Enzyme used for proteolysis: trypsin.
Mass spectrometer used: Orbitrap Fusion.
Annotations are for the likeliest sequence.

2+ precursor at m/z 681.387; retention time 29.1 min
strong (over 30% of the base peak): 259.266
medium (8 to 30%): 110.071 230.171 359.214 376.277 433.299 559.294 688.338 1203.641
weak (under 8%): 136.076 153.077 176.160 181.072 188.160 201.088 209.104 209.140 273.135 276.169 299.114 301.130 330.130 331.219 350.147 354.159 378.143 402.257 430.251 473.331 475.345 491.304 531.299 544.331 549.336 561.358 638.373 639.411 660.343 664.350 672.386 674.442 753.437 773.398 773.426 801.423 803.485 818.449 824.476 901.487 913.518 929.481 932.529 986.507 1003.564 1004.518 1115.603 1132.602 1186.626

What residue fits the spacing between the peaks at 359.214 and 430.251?
The peaks are 71.037 apart, matching alanine (A) with residue mass 71.037.

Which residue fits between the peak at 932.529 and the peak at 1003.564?
The gap is 71.035, which matches alanine (A), residue mass 71.037.

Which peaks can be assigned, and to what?
| m/z | ion |
|---|---|
| 230.171 | tag ion |
| 330.130 | internal AEE |
| 331.219 | a1 |
| 359.214 | b1 |
| 376.277 | y1 |
| 402.257 | a2 |
| 430.251 | b2 |
| 433.299 | y2 |
| 531.299 | a3 |
| 544.331 | y3-17 |
| 559.294 | b3 |
| 561.358 | y3 |
| 660.343 | a4 |
| 672.386 | precursor-18^2 |
| 674.442 | y4 |
| 688.338 | b4 |
| 773.426 | a5 |
| 801.423 | b5 |
| 803.485 | y5 |
| 901.487 | a6 |
| 929.481 | b6 |
| 932.529 | y6 |
| 986.507 | b7 |
| 1003.564 | y7 |

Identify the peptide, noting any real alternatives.
(+229.16)-EAEEIQGK(+229.16) - 99%

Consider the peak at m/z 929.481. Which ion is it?
m/z 929.481 is labelled b6, which refers to the first 6 residues (EAEEIQ), charge 1+.

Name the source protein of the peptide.
Catalase X (katX, P94377), residues 262 to 269.